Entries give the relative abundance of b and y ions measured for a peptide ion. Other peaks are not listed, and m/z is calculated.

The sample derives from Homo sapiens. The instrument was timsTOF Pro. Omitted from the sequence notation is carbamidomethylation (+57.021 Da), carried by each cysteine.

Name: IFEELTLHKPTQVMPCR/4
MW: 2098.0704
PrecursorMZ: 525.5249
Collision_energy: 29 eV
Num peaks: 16
335.15 67 y2
432.20 100 y3
494.74 38 y8(2+)
563.24 48 y4
627.32 30 y10(2+)
632.33 59 b5
662.31 48 y5
734.38 22 y12(2+)
790.37 26 y6
790.92 33 y13(2+)
834.44 35 b14(2+)
855.44 28 y14(2+)
891.42 60 y7
919.97 27 y15(2+)
988.47 56 y8
1116.57 11 y9

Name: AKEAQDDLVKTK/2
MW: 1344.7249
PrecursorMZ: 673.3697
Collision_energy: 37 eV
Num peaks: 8
329.18 83 b3
400.22 91 b4
528.28 54 b5
643.30 47 b6
703.43 90 y6
818.46 100 y7
946.52 81 y8
1199.63 31 b11

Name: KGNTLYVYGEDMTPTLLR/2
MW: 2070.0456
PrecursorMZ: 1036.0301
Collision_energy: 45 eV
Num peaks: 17
300.17 100 b3
401.21 14 b4
514.30 71 b5
599.39 15 y5
677.36 63 b6
700.44 64 y6
776.43 89 b7
831.48 62 y7
939.49 60 b8
946.50 53 y8
1075.55 47 y9
1125.56 21 b10
1132.57 29 y10
1295.63 34 y11
1394.70 14 y12
1472.67 15 b13
1557.76 18 y13